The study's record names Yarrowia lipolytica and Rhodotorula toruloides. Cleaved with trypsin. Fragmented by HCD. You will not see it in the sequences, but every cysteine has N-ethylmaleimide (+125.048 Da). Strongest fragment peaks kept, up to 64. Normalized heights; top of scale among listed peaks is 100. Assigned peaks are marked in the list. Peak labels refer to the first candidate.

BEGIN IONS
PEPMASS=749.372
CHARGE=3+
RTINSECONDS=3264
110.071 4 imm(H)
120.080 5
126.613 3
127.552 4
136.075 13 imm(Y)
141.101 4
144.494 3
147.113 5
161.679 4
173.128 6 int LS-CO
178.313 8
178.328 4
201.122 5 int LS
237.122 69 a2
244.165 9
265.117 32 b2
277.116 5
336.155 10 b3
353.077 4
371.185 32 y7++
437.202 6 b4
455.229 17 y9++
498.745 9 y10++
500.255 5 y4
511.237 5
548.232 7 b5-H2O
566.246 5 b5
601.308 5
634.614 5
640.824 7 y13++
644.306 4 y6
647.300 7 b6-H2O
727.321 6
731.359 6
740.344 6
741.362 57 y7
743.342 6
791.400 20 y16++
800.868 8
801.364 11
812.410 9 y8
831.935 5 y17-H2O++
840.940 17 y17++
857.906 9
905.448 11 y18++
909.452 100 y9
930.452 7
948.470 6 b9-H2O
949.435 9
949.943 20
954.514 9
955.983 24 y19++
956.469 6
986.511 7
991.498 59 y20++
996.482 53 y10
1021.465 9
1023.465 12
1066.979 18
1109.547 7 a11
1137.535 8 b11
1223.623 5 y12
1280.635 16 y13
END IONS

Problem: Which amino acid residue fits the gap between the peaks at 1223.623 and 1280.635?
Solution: The gap comes to 57.012. The residue that fits is glycine (G), residue mass 57.021.

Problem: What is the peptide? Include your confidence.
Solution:
  TYATEVSTLGNLSPAPGSTHSR 99%

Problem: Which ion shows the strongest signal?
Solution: Ion y9 is the peak at m/z 909.452: the last 9 residues (PAPGSTHSR), charge 1+.

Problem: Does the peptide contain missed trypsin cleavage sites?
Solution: Count: 0.

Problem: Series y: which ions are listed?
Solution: y4, y6, y7, y8, y9, y10, y12, y13, y16, y17, y18, y19 and y20.